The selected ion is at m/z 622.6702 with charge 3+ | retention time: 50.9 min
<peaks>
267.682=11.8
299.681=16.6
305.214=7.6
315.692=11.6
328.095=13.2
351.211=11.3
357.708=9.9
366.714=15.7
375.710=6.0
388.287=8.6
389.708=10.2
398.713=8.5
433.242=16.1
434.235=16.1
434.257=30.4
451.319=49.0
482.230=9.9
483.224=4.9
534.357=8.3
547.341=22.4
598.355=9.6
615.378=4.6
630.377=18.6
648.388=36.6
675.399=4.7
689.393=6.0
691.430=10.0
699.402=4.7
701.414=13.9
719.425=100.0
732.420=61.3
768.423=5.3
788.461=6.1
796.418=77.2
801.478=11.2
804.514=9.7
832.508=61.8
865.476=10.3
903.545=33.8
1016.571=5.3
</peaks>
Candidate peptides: {"(tmtpro)-EITALAPS(ph)TM(ox)K(tmtpro)": "98%"}
PTMs: a TMTpro tag on the N-terminus, phosphorylation on S8, oxidation on M10 and a TMTpro tag on K11; Theoretical neutral mass: 1864.9866 Da; Error: +1.1 ppm; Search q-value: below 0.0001; Observed mass: 1864.989 Da; Residues whose order the peaks leave open: P7-S8
Peak labels: 451.32 [y1 +K(tmtpro)], 598.36 [y2 +M(ox)], 299.68 [y2++], 699.40 [y3 +T], 482.23 [y5++ +PS(ph)], 434.26 [b1 +(tmtpro)-E], 547.34 [b2 +I], 648.39 [b3 +T], 719.43 [b4 +A], 832.51 [b5 +L], 903.55 [b6 +A], 534.36 [y2-CH4SO], 267.68 [y2-CH4SO++], 768.42 [y4-H3PO4], 865.48 [y5-H3PO4], 433.24 [y5-H3PO4++], 630.38 [b3-H2O], 701.41 [b4-H2O], 691.43 [a4], 804.51 [a5], 305.21 [whole tag]

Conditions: organism=Homo sapiens. Experimental condition: strain: RPE1; material: cells; tmt mix: wild type and Cdh1 mutant, barasertib and untreated. Digestion enzyme: trypsin. The measurements used Orbitrap Eclipse as the mass spectrometer and HCD for fragmentation.